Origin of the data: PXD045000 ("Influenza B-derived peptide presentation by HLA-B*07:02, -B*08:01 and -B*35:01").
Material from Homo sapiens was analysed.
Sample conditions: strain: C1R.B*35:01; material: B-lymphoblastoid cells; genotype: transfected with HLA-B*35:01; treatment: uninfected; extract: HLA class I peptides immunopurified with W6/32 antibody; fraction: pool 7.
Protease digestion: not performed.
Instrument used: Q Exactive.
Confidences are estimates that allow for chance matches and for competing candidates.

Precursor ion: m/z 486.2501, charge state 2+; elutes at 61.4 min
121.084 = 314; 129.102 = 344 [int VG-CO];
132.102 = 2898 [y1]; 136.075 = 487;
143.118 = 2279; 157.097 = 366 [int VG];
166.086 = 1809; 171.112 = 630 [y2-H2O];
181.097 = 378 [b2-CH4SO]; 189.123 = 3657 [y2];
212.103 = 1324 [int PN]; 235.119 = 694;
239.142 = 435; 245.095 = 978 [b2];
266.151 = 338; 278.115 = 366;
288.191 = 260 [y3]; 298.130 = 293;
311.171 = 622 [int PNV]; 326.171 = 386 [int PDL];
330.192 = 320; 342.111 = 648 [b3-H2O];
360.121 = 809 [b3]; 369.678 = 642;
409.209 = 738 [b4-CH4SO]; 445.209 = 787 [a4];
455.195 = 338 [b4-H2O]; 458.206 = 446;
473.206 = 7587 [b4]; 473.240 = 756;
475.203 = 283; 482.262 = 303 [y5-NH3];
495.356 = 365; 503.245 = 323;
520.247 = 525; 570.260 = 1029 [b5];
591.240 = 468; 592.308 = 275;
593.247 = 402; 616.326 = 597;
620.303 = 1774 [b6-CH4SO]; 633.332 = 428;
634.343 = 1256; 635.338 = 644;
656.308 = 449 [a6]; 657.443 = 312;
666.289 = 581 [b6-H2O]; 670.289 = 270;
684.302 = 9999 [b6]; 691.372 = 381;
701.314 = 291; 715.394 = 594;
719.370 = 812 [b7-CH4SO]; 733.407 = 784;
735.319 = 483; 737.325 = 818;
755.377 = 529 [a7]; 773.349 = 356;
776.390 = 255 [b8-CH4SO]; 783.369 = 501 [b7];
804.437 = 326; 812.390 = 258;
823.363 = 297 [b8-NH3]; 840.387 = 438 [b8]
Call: M[Oxidation]PDLPNVGL (99%)
Bonds covered: 7 of 8
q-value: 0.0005
From protein: Elongator complex protein 3 (ELP3, Q9H9T3)
Taxon: Homo sapiens
Order not shown by the fragments: M1-P2